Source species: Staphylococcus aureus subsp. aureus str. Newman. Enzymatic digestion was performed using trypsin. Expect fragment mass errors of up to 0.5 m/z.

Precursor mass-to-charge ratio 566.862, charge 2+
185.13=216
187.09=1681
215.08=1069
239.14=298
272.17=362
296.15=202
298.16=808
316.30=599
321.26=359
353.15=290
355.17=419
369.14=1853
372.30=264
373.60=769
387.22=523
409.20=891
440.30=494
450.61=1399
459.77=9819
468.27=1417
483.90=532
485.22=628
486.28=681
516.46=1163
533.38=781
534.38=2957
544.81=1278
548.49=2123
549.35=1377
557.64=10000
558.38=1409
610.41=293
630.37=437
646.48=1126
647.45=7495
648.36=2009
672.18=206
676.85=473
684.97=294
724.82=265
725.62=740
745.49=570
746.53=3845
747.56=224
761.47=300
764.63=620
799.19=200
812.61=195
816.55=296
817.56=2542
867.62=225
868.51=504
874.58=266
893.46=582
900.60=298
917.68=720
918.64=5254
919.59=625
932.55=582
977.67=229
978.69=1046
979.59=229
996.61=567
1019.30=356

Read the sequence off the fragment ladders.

The precursor has m/z 566.862 and charge 2+, which gives a neutral mass of 1131.709 Da.

y fragments, read from the C-terminus, starting with one water and one proton (19.018):
y? 321.26: +302.24 = residues not identified by this step
y? 534.38: +213.12 = a gap consistent with G + R, or N + V
y? 647.45: +113.07 = L/I
y? 746.53: +99.08 = V
y? 817.56: +71.03 = A
y? 918.64: +101.08 = T
Taking the last y ion from MH+ leaves 214.08 = a gap consistent with D + V, or L/I + T

Series: b; read from: N-terminus; start: a proton (1.007):
b2 215.08: +214.07 = a gap consistent with D + V, or L/I + T
b3 316.30: +101.22 = T
b4 387.22: +70.92 = A
b5 486.28: +99.06 = V
b? 812.61: +326.33 = possibly Y + Y
b? 978.69: +166.08 = residues not identified by this step
From: last b ion; to: whole peptide (MH+ - H2O); difference: 136.02 = residues not identified by this step

Together the steps give [214.07]TAVL[213.12][166.08][136.02], with each open stretch written as its mass. Read L as L or I.

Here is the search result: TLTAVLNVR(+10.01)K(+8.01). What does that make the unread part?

214.07: TL, 214.132 by calculation
213.12: NV, 213.111 by calculation
166.08: R(+10.01), 166.109 by calculation
136.02: K(+8.01), 136.109 by calculation
Calculated mass 1131.709 Da; observed 1131.709 Da.

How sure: confident
Ion assignments: a2 = 187.09; b2 = 215.08; b3-H2O = 298.16; b3 = 316.30; y2 = 321.26; b4-H2O = 369.14; b4 = 387.22; y7++ = 409.20; y8++ = 459.77; b5-H2O = 468.27; b5 = 486.28; y9++ or y4-H2O = 516.46; y4 = 534.38; prec-H2O++ = 557.64; y5-NH3 = 630.37; y5 = 647.45; y5 isotope = 648.36; y6 = 746.53; y6 isotope = 747.56; b8 = 812.61; y7 = 817.56; y8-H2O = 900.60; y8 = 918.64; y8 isotope = 919.59; b9 = 978.69; b9 isotope = 979.59